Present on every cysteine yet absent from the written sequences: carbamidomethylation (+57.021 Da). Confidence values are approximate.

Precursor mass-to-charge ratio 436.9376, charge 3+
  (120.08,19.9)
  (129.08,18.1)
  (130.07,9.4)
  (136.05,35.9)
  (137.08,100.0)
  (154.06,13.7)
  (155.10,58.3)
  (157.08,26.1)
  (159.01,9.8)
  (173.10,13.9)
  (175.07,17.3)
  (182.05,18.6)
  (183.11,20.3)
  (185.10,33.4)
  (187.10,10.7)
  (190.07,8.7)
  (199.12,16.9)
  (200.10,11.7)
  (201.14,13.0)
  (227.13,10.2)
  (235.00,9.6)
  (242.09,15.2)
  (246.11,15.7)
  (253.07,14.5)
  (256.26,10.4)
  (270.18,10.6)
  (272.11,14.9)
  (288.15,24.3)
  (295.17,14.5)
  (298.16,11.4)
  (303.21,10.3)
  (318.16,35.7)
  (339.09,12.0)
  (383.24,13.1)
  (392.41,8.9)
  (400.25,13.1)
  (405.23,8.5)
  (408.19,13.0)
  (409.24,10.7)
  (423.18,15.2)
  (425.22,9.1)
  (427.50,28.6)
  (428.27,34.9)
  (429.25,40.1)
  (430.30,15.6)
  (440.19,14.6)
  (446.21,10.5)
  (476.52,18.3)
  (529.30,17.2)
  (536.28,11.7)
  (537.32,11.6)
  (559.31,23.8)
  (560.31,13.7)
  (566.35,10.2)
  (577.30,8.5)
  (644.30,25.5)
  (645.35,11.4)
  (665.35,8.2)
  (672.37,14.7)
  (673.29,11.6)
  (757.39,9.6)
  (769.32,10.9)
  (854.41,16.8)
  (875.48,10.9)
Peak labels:
* 136.05 = y2++
* 137.08 = y1-H2O
* 155.10 = y1
* 270.18 = y2
* 303.21 = b3-H2O
* 383.24 = y3
* 429.25 = y8-H2O++
* 440.19 = y4
* 559.31 = y5-H2O
* 577.30 = y5
* 875.48 = y8
Call: K(+8)ALLALNHGLDK(+8) (99%)
Theoretical neutral mass: 1307.7896 Da; Precursor error: +1.0 ppm; Backbone bonds with an ion: 6 of 11; Protein match: Stromal interaction molecule 1 (STIM1, Q13586); Location: 581-592; Observed mass: 1307.791 Da

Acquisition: Organism(s): Homo sapiens. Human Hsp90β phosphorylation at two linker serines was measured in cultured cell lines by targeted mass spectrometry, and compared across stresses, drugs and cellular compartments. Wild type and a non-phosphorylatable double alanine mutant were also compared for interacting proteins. Analysis was carried out on Orbitrap Fusion. Fragment masses are of low resolution, good to about 0.5 m/z.